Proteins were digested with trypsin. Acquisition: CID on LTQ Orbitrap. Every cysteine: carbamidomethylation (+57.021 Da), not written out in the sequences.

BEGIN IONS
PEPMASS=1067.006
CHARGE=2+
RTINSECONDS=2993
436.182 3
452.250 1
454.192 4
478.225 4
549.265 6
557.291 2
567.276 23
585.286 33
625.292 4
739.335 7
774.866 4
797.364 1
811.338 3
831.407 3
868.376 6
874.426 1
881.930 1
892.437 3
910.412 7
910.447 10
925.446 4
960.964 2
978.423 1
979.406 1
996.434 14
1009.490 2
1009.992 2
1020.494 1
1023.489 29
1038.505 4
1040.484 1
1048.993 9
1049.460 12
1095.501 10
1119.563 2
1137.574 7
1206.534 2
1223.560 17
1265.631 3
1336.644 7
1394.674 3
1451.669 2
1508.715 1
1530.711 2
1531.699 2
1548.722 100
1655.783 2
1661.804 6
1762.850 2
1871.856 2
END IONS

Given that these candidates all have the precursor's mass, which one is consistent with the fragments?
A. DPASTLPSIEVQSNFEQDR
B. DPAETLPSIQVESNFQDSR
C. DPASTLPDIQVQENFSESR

Selected: C, DPASTLPDIQVQENFSESR.

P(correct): 99%
Labelled peaks: y13 at 1548.722, b6 at 585.286, b6-H2O at 567.276, y10 at 1223.560, y8 at 996.434, b9 at 910.447, y9 at 1095.501, y11 at 1336.644, b11 at 1137.574, y6 at 739.335, y7 at 868.376, y14 at 1661.804, y13 2+ at 774.866, b5-H2O at 454.192, y16 2+ at 925.446, y4 at 478.225, b10 at 1038.505, y5 at 625.292, y14 2+ at 831.407, b13 at 1394.674, b9-H2O at 892.437, b12 at 1265.631, y18 2+ M+1 at 1009.992, y13-NH3 at 1531.699, b15 at 1655.783, y17 2+ at 960.964, y15 at 1762.850, y10-NH3 at 1206.534, y18 2+ at 1009.490, y12 at 1451.669, y13-H2O at 1530.711, b11-H2O at 1119.563, b17 at 1871.856, a6 at 557.291, b8 at 797.364, y8-NH3 at 979.406, b10-H2O at 1020.494, b14 at 1508.715, y15 2+ at 881.930, y8-H2O at 978.423